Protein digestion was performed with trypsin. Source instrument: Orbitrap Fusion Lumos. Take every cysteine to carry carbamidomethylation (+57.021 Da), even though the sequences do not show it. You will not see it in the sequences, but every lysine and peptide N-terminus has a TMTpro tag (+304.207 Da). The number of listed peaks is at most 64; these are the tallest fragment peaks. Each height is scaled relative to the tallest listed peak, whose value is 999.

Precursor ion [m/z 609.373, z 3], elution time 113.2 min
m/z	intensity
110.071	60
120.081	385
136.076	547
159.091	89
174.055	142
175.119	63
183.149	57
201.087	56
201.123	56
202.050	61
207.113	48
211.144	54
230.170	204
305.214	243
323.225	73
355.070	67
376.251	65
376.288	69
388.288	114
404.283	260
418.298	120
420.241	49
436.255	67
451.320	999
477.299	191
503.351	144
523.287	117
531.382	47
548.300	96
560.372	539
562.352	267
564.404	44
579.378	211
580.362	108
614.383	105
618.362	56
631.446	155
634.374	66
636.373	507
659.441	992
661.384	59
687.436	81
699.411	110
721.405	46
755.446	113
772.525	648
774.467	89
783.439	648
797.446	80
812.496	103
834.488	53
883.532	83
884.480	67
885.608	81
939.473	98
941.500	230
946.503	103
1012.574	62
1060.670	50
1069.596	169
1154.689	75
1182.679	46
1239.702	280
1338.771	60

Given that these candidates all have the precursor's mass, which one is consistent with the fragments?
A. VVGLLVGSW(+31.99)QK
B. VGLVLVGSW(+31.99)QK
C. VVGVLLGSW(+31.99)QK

C, namely VVGVLLGSW(+31.99)QK. How many b and y ions does each candidate match? 9 for A, 7 for B and 11 for C.

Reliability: very likely, 90%
What each peak is: 451.320: y(1), 659.441: b(4), 772.525: b(5), 560.372: b(3), 562.352: y(2)-NH3, 404.283: b(1), 305.214: whole tag, 941.500: y(5), 579.378: y(2), 631.446: a(4), 503.351: b(2), 159.091: imm. W, 885.608: b(6), 797.446: y(3), 376.288: a(1), 884.480: y(4)